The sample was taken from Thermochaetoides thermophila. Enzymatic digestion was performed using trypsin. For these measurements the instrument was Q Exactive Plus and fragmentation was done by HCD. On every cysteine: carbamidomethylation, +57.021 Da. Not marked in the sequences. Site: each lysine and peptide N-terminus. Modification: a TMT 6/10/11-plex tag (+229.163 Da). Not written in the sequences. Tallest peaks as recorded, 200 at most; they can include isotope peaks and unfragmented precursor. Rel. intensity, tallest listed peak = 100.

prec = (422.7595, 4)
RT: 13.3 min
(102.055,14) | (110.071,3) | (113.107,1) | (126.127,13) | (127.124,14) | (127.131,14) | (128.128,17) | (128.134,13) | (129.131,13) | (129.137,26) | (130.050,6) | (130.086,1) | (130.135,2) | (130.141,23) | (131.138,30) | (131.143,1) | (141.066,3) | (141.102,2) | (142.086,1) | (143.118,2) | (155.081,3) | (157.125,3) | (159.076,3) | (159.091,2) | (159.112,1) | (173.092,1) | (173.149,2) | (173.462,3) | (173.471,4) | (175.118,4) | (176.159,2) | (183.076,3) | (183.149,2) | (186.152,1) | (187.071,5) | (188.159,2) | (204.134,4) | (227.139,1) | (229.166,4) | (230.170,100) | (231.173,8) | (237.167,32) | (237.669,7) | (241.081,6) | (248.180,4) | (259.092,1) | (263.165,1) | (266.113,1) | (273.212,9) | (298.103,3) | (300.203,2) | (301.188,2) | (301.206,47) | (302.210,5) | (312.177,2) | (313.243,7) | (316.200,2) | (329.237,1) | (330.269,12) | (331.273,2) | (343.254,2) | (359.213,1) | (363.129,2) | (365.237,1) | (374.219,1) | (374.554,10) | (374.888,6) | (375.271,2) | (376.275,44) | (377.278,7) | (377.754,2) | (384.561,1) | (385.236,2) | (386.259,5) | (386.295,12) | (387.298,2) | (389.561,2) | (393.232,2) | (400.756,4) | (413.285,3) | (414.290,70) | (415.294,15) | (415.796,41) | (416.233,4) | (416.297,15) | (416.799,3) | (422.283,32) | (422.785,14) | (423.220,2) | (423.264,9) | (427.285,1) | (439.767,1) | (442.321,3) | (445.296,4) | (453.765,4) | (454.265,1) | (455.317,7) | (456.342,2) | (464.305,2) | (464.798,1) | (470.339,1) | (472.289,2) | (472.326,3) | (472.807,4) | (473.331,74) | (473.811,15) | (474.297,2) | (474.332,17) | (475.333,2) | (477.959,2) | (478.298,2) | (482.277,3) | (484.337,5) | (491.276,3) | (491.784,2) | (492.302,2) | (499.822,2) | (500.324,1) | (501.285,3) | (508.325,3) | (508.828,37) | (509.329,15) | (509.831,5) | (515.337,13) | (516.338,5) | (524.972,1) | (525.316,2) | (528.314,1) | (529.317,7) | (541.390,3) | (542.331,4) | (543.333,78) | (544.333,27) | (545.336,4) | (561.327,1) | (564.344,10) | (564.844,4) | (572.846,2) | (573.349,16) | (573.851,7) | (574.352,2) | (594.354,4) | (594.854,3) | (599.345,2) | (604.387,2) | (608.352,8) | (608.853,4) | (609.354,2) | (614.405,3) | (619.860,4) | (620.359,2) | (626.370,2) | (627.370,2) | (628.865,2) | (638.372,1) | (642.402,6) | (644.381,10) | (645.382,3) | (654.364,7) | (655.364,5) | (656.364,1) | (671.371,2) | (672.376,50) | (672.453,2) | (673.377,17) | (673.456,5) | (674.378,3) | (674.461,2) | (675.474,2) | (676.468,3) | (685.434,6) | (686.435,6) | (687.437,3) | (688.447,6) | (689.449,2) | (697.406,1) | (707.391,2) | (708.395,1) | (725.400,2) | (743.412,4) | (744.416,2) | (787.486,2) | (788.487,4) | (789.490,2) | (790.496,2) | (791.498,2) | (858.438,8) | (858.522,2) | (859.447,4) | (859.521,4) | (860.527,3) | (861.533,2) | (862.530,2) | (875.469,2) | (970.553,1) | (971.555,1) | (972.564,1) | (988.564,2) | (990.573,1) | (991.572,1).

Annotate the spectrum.
mz,ion
376.275,y1
473.331,y2
237.167,y2++
415.796,y3++
508.828,y5++
573.349,y6++
301.206,b1
414.290,b2
543.333,b3
672.376,b4
743.412,b5
858.438,b6
608.352,b7++
455.317,y2-H2O
464.305,y4-H2O++
464.798,y4-NH3++
499.822,y5-H2O++
564.344,y6-H2O++
628.865,y7-H2O++
654.364,b4-H2O
725.400,b5-H2O
599.345,b7-H2O++
273.212,a1
386.295,a2
515.337,a3
644.381,a4
159.076,int(AD-CO)
187.071,int(AD)
241.081,int(EE-H2O)
259.092,int(EE)
102.055,E immonium
230.170,cleaved tag
126.127,tag reporter
127.124,tag reporter
127.131,tag reporter
128.128,tag reporter
128.134,tag reporter
129.131,tag reporter
129.137,tag reporter
130.135,tag reporter
130.141,tag reporter
131.138,tag reporter
131.143,tag reporter
231.173,cleaved tag iso1
237.669,y2++ iso1
302.210,b1 iso1
377.278,y1 iso1
387.298,a2 iso1
415.294,b2 iso1
416.297,y3++ iso1
416.799,y3++ iso2
474.332,y2 iso1
475.333,y2 iso2
500.324,y5-H2O++ iso1
509.329,y5++ iso1
509.831,y5++ iso2
516.338,a3 iso1
544.333,b3 iso1
545.336,b3 iso2
564.844,y6-H2O++ iso1
573.851,y6++ iso1
574.352,y6++ iso2
608.853,b7++ iso1
609.354,b7++ iso2
645.382,a4 iso1
655.364,b4-H2O iso1
656.364,b4-H2O iso2
673.377,b4 iso1
674.378,b4 iso2
744.416,b5 iso1
859.447,b6 iso1

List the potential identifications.
1) ALEEADKPK | 99%

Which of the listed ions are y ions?
y1, y2, y3, y5 and y6.